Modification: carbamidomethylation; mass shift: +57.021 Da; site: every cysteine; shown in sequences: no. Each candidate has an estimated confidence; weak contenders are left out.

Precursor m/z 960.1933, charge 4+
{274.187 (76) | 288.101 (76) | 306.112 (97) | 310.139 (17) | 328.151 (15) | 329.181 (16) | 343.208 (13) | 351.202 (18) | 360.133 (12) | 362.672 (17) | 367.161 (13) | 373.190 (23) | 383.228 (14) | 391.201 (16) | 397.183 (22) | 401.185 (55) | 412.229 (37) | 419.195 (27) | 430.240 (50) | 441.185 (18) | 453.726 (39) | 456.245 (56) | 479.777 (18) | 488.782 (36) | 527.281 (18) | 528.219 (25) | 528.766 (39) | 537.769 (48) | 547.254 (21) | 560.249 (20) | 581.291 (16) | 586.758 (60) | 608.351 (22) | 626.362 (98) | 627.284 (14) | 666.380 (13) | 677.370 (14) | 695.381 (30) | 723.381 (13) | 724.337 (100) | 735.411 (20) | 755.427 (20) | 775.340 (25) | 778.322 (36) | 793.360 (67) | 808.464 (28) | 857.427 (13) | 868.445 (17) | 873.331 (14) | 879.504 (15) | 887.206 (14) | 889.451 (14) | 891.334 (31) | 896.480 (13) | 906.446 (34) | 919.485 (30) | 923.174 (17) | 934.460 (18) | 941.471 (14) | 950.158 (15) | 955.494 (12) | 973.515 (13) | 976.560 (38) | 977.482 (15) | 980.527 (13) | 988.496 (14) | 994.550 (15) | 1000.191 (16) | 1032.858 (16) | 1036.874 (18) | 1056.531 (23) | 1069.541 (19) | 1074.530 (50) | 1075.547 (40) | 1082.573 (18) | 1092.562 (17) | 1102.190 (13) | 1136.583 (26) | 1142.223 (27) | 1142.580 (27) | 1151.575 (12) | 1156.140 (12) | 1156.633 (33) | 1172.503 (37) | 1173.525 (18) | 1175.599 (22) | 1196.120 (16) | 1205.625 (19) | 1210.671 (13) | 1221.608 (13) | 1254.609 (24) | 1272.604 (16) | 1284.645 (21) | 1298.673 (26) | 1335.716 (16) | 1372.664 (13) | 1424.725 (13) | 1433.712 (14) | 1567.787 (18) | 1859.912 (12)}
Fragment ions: {"y6": 724.337, "y6-H3PO4": 626.362, "b3": 306.112, "b3-H2O": 288.101, "y2": 274.187, "y7-H3PO4": 793.360, "y10^2": 586.758, "internal PTEK": 456.245, "b4-H2O": 401.185, "y4-H3PO4": 430.240, "y10-H3PO4": 1074.530, "y10-H3PO4^2": 537.769, "y8-H3PO4^2": 453.726, "y10": 1172.503, "b7": 778.322, "y8-H3PO4": 906.446, "y7": 891.334, "b4": 419.195, "y4": 528.219, "y7-H3PO4^2": 397.183, "b24-H3PO4^2": 1284.645, "b5": 547.254, "y3": 441.185, "y6^2": 362.672, "internal PTE-H2O": 310.139, "a4": 391.201, "internal SLQ": 329.181, "y9-H3PO4": 977.482, "internal PTE": 328.151, "y5": 627.284, "y7-H2O": 873.331, "internal PVVS": 383.228, "y3-H3PO4": 343.208, "internal PTEKPL": 666.380, "internal QCA": 360.133}
Candidate peptides:
1. AM(ox)SLQCAPTEKPLSDTIKS(ph)PVVSEPAIS(ph)PVSS(ph)VR, about even
2. AM(ox)SLQCAPTEKPLS(ph)DTIKSPVVSEPAIS(ph)PVSS(ph)VR, less likely
3. AM(ox)SLQCAPT(ph)EKPLSDTIKSPVVSEPAIS(ph)PVSS(ph)VR, less likely
4. AM(ox)SLQCAPTEKPLSDT(ph)IKSPVVSEPAIS(ph)PVSS(ph)VR, less likely
Positional isomers that this scan does not fully resolve.
Measured neutral mass: 3836.744 Da

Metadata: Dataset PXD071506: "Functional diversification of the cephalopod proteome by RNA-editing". The study covers Homo sapiens and Doryteuthis pealeii. Enzyme used for proteolysis: trypsin. For these measurements the instrument was Orbitrap Exploris 480 and fragmentation was done by HCD.